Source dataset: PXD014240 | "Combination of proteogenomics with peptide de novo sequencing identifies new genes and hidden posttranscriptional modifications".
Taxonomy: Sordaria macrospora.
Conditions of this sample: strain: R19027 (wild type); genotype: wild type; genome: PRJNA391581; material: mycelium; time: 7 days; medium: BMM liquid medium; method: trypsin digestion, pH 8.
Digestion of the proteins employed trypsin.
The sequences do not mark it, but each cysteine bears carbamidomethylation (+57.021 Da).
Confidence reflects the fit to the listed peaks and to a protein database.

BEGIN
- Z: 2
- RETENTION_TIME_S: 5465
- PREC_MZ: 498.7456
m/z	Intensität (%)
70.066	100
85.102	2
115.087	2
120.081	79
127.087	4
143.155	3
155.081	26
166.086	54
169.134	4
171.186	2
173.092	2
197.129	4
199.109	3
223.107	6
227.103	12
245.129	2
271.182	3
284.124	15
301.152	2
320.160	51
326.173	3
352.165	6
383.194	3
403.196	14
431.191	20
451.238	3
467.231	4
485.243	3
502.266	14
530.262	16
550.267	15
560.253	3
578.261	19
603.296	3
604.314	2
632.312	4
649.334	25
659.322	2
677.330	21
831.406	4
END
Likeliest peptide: VPEGFFPGF
ID confidence: near certain, 99%
Mods: none; Chemical formula: C51H65N9O12; Theoretical neutral mass: 995.4753 Da; Error: +1.4 ppm; Bonds covered: 7 of 8; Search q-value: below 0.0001; Protein's organism: Sordaria macrospora; Precursor neutral mass: 995.477 Da
Labelled peaks:
mz,ion
70.066,imm(P)
120.081,imm(F)
127.087,int(PG-CO)
155.081,int(PG)
166.086,y1
169.134,a2
197.129,b2
199.109,int(PE-CO)
223.107,y2
227.103,int(PE)
245.129,int(FP)
284.124,int(PEG)
320.160,y3
326.173,b3
352.165,int(GFF)
383.194,b4
431.191,int(PEGF)
467.231,y4
502.266,a5
530.262,b5
578.261,int(PEGFF)
649.334,a6
659.322,b6-H2O
677.330,b6
831.406,b8